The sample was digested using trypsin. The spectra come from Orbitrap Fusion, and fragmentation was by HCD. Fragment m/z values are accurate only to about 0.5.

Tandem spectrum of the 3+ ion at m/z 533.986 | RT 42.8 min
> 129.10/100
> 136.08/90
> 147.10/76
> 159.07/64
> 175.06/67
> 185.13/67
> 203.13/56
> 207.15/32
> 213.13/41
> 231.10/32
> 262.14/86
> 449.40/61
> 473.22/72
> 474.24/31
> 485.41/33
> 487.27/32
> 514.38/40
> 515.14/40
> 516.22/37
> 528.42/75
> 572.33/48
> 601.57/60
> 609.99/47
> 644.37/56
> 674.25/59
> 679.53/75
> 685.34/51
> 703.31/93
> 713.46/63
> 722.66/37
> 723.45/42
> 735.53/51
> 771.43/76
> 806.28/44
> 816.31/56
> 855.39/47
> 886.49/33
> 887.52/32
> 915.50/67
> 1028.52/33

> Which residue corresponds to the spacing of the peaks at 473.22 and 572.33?
Gap 99.11: valine (V), residue mass 99.07.

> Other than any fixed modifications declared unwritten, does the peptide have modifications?
No, there is none to report.

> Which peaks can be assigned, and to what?
147.10 (y1 +K), 473.22 (y4 +LVN), 572.33 (y5 +V), 685.34 (y6 +I), 485.41 (y9++ +GKV), 816.31 (b8), 915.50 (b9 +V), 1028.52 (b10 +I), 515.14 (b10++), 129.10 (b2++ or y1-H2O), 474.24 (y4 13C)

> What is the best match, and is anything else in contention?
KQASESGKVIVLVNK (confidence 0.99)